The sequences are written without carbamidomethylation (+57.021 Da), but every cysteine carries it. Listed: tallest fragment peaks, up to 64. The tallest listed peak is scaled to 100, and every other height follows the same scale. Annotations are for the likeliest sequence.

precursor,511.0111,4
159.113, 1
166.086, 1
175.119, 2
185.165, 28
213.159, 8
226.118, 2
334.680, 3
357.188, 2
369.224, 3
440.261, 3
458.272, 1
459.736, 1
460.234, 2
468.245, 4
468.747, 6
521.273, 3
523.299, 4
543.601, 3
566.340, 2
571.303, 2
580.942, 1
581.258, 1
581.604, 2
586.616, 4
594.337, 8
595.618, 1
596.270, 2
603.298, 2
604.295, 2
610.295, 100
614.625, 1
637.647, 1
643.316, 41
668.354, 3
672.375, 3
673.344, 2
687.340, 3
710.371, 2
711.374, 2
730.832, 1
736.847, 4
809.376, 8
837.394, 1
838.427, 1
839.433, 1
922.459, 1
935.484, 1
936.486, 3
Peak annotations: none
Best match: no reliable match
Neutral mass: 2040.015 Da

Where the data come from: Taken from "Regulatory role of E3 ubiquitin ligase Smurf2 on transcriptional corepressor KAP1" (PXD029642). Origin (species): Homo sapiens. Conditions of this sample: strain: HEK293T; material: cells; genotype: FLAG-KAP1 overexpression. Proteins were subjected to digestion with trypsin. Run on Q Exactive, fragmented with HCD.